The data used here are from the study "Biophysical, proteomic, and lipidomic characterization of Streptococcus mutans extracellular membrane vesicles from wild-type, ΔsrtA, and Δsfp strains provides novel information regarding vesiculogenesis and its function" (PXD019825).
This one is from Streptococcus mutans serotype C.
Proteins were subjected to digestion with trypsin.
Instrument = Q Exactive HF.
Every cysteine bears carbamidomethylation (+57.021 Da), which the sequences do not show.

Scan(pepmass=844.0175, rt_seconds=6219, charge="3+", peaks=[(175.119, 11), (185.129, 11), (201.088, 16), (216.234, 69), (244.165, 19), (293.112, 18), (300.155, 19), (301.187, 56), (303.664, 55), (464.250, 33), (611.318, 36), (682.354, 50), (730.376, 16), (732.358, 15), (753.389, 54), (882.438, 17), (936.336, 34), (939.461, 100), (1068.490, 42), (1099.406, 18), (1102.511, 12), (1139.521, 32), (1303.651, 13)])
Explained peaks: 244.165 -> y2 +PK | 301.187 -> y3 +G | 464.250 -> y4 +Y | 611.318 -> y5 +F | 682.354 -> y6 +A | 753.389 -> y7 +A | 882.438 -> y8 +E | 939.461 -> y9 +G | 1068.490 -> y10 +E | 1139.521 -> y11 +A | 936.336 -> b9 | 1099.406 -> b10 +Y | 201.088 -> int EA | 293.112 -> int YE
Possible identities:
1. AAMDDM[Oxidation]GLDYYEAEGEAAFYGPK (confidence 50%)
2. AAM[Oxidation]DDMGLDYYEAEGEAAFYGPK (confidence 45%)
From protein: Threonine--tRNA ligase (thrS, Q8DT12)